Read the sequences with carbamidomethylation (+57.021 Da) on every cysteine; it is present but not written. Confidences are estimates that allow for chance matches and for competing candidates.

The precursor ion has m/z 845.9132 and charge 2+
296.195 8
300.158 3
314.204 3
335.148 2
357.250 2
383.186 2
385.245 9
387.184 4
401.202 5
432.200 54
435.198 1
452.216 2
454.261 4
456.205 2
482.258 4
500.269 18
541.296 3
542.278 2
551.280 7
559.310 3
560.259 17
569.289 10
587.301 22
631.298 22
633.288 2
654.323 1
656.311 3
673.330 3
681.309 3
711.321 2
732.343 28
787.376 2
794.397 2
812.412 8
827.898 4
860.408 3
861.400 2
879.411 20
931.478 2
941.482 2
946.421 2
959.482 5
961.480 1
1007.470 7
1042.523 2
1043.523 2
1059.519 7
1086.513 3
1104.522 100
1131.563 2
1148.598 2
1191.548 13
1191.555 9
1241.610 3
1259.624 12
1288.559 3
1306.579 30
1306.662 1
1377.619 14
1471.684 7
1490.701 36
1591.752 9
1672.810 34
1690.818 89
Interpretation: VTLADSPQFTAQPCR [99%]
Modified residues: only the fixed ones | Formula: C72H115N21O24S | Theoretical neutral mass: 1689.8145 Da | Precursor error: -1.5 ppm | Precursor neutral mass: 1689.812 Da | Residues whose order the peaks leave open: C14-R15
Ion assignments:
335.148: y2
432.200: y3
560.259: y4
631.298: y5
732.343: y6
879.411: y7
1007.470: y8
1104.522: y9
1191.555: y10
1306.579: y11
1377.619: y12
1490.701: y13
1591.752: y14
314.204: b3
385.245: b4
500.269: b5
587.301: b6
812.412: b8
959.482: b9
1131.563: b11
1259.624: b12
861.400: y7-H2O
1086.513: y9-H2O
1288.559: y11-H2O
787.376: y14-H2O²⁺
296.195: b3-H2O
482.258: b5-H2O
569.289: b6-H2O
794.397: b8-H2O
1042.523: b10-H2O
1241.610: b12-H2O
357.250: a4
559.310: a6
1690.818: precursor
387.184: internal LADS
401.202: internal TLAD
673.330: internal PQFTAQ
1043.523: b10-H2O+i

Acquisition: Digestion of the proteins employed trypsin. MS used: timsTOF Pro.